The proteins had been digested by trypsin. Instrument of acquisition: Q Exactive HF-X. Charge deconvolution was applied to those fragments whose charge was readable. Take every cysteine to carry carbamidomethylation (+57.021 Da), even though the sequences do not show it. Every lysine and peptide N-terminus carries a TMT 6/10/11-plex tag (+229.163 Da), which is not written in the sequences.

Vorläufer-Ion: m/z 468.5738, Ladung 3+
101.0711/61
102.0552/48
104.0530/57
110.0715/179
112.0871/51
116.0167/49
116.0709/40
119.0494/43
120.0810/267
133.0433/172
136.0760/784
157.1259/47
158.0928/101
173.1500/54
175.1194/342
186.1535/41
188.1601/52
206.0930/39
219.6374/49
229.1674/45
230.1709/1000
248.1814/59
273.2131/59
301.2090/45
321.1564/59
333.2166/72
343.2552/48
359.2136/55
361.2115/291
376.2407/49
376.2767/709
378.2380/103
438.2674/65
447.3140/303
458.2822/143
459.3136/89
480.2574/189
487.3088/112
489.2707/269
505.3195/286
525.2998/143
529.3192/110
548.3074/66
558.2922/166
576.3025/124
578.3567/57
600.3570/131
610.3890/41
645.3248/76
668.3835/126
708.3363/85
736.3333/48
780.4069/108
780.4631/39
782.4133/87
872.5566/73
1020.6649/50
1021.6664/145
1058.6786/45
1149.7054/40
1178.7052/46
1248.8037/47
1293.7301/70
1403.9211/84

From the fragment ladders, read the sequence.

The precursor ion (m/z 468.5738, charge 3+) has a neutral mass of 1402.700 Da.

y ions read from the C-terminal end; the starting point is water plus a proton (19.018):
y1 376.2767: +357.2589 = K(+229.16)
y2 505.3195: +129.0428 = E
y3 668.3835: +163.0640 = Y
Delta mass, final y ion to intact peptide (MH+): 735.32 = an unresolved gap

From a start of one proton (1.007), the b ions read from the N-terminal end:
b1 361.2115: +360.2042 = M with the terminal +229.16
b2 489.2707: +128.0592 = Q
b3 576.3025: +87.0318 = S
b4 736.3333: +160.0308 = C(+57.02)
Going from the last b ion to the whole peptide (MH+ minus water): 649.36 = an unresolved gap

So the match is MQSCYEK, and its mass works out to 1402.699 Da.

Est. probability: 99%
Annotation:
Imm-Q: 101.0711
Imm-E: 102.0552
Imm-M: 104.0530
Imm-C(cam): 133.0433
Imm-Y: 136.0760
intact tag: 230.1709
a1: 333.2166
b1: 361.2115
y1: 376.2767
y2-18: 487.3088
b2: 489.2707
y2: 505.3195
a3: 548.3074
b3-18: 558.2922
b3: 576.3025
y3: 668.3835
a4: 708.3363
b4: 736.3333